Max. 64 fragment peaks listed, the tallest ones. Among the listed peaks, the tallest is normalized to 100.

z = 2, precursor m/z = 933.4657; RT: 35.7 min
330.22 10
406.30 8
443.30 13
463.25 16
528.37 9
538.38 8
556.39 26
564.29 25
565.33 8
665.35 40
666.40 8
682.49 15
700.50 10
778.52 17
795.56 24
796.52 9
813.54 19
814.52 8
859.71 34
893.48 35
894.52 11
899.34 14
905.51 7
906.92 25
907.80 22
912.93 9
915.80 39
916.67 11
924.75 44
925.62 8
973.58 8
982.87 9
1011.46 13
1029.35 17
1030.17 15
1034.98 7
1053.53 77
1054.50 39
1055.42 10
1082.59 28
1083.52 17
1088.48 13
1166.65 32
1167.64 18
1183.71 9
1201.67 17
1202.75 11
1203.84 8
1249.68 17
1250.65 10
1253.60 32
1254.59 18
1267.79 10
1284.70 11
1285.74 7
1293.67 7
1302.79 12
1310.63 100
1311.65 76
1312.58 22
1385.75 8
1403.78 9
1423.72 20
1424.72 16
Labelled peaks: 406.30 y4 | 463.25 y5 | 564.29 y6 | 665.35 y7 | 778.52 y8 | 893.48 y9 | 1053.53 y10 | 1166.65 y11 | 1253.60 y12 | 1310.63 y13 | 1423.72 y14 | 330.22 b3 | 443.30 b4 | 556.39 b5 | 700.50 b7 | 813.54 b8 | 973.58 b9 | 1088.48 b10 | 1201.67 b11 | 1302.79 b12 | 1403.78 b13 | 1293.67 y13-NH3 | 538.38 b5-H2O | 682.49 b7-H2O | 795.56 b8-H2O | 1183.71 b11-H2O | 1284.70 b12-H2O | 1385.75 b13-H2O | 528.37 a5 | 924.75 prec-H2O++ | 565.33 y6 iso1 | 666.40 y7 iso1 | 796.52 b8-H2O iso1 | 814.52 b8 iso1 | 894.52 y9 iso1 | 1054.50 y10 iso1 | 1167.64 y11 iso1 | 1202.75 b11 iso1 | 1254.59 y12 iso1 | 1285.74 b12-H2O iso1 | 1311.65 y13 iso1 | 1424.72 y14 iso1
Proposed sequence: LTDLLGSLC[Carbamidomethyl]DLTTGSGDK 99%
Modifications: carbamidomethylation on C9
Chemical formula: C77H132N20O31S
Share of listed intensity explained: 72%
Backbone bonds with an ion: 12 of 17
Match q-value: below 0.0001
Residues whose order the peaks leave open: L1-D3, S15-K18

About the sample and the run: The specimen is from Eubacterium limosum. Sample details: strain: ATCC 8486; material: cells; medium: defined medium with 50 mM proline betaine; treatment: growth substrate proline betaine. Proteins were proteolysed with trypsin. Acquired on Orbitrap Fusion. Fragment tolerance: 0.5 m/z.